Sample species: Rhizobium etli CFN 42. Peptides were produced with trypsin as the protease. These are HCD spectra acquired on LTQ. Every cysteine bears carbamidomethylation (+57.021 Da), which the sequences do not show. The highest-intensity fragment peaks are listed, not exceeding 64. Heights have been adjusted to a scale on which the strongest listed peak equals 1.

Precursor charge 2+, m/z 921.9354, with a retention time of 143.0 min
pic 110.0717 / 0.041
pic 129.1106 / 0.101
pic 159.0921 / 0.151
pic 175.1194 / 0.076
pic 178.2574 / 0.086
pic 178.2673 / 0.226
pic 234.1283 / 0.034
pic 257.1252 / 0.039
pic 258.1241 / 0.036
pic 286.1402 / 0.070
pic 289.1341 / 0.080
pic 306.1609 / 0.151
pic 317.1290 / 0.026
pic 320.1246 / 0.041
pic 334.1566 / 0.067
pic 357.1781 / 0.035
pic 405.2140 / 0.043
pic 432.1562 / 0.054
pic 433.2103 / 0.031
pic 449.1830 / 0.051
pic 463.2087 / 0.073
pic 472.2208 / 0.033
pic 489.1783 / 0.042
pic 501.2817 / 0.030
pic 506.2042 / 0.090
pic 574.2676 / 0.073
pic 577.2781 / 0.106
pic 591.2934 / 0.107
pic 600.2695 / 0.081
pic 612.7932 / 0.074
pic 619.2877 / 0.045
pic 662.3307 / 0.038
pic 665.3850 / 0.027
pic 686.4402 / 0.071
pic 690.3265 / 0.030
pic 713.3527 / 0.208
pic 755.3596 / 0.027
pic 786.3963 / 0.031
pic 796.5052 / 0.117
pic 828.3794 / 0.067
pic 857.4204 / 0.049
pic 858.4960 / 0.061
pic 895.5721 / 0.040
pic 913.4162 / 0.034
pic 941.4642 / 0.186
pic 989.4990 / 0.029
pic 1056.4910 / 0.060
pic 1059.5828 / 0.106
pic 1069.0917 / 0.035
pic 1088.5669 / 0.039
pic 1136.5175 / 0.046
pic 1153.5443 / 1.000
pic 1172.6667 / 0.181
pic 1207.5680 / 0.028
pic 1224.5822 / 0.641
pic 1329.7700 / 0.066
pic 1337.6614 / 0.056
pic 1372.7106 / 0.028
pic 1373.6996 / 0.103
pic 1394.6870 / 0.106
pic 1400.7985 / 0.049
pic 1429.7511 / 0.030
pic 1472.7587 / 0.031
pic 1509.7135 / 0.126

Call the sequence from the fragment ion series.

The precursor's neutral mass is 1841.856 Da, given m/z 921.9354 and charge 2+.

Take water plus a proton (19.018) as the start and read the y series from the C-terminus:
y1 175.1194: +156.1016 = R
y3 463.2087: +288.0893 = maybe C(+57.02) + Q; order not shown
y4 600.2695: +137.0608 = H
y5 713.3527: +113.0832 = L/I
y6 828.3794: +115.0267 = D
y7 941.4642: +113.0848 = L/I
y8 1056.4910: +115.0268 = D
y9 1153.5443: +97.0533 = P
y10 1224.5822: +71.0379 = A
y11 1337.6614: +113.0792 = L/I
y12 1394.6870: +57.0256 = G
y13 1509.7135: +115.0265 = D
From the last y ion to the whole peptide (MH+): 333.15 = maybe F + W; order not shown

Reading from the N-terminal end, the b series starts at a proton (1.007):
b2 334.1566: +333.1493 = maybe F + W; order not shown
b3 449.1830: +115.0264 = D
b4 506.2042: +57.0212 = G
b5 619.2877: +113.0835 = L/I
b6 690.3265: +71.0388 = A

Putting the steps together: [gap 333.1493]DGLAPDLDLH[gap 288.0893]R. This is not a full sequence. L = Leu or Ile.

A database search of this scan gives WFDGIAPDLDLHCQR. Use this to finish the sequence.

WF accounts for the 333.1493 gap (calc. 333.148).
C[Carbamidomethyl]Q accounts for the 288.0893 gap (calc. 288.089).
Total: 1841.852 Da calculated, 1841.856 Da from the precursor.

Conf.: 99%
Matched peaks: 110.0717 immonium H; 159.0921 immonium W; 175.1194 y1; 286.1402 int DGI; 306.1609 a2; 320.1246 int FDG; 334.1566 b2; 357.1781 int DGIA; 433.2103 int FDGI; 449.1830 b3; 463.2087 y3; 506.2042 b4; 577.2781 y9^2; 591.2934 a5; 600.2695 y4; 612.7932 y10^2; 619.2877 b5; 662.3307 a6; 690.3265 b6; 713.3527 y5; 755.3596 y13^2; 828.3794 y6; 913.4162 precursor-NH3^2; 941.4642 y7; 1056.4910 y8; 1136.5175 y9-NH3; 1153.5443 y9; 1224.5822 y10; 1337.6614 y11; 1394.6870 y12; 1509.7135 y13